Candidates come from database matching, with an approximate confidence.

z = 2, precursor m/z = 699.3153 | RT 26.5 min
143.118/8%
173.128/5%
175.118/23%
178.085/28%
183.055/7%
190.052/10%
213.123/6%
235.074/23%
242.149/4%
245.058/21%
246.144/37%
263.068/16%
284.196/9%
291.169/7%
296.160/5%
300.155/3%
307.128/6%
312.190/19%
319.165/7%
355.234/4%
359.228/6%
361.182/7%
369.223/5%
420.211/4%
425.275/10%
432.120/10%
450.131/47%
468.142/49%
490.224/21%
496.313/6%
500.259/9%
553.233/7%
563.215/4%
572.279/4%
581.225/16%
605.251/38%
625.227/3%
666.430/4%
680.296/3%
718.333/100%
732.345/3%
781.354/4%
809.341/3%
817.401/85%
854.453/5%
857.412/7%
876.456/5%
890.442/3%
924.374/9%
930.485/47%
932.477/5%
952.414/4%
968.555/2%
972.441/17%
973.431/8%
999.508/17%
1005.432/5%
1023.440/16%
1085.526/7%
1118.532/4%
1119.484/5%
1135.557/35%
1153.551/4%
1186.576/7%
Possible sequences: {"[Carbamyl]-C[Carbamidomethyl]TYLVLDEADR": "high"}
PTMs: carbamylation on the N-terminus and carbamidomethylation on C1; Formula: C58H92N16O22S; Theoretical neutral mass: 1396.6293 Da; Protein match: Probable ATP-dependent RNA helicase DDX17 (DDX17, Q92841); Taxon: Homo sapiens; Neutral mass: 1396.616 Da
Fragment annotation:
175.118	y1+
361.182	y3+
490.224	y4+
605.251	y5+
718.333	y6+
817.401	y7+
930.485	y8+

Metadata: The specimen is from Homo sapiens. Experimental condition: run type: fraction series; strain: Jurkat; material: cell lysate; extract: ubiquitinated peptides (COFRADIC enrichment); method: Q Exactive. Digest: trypsin. Fragmented by HCD.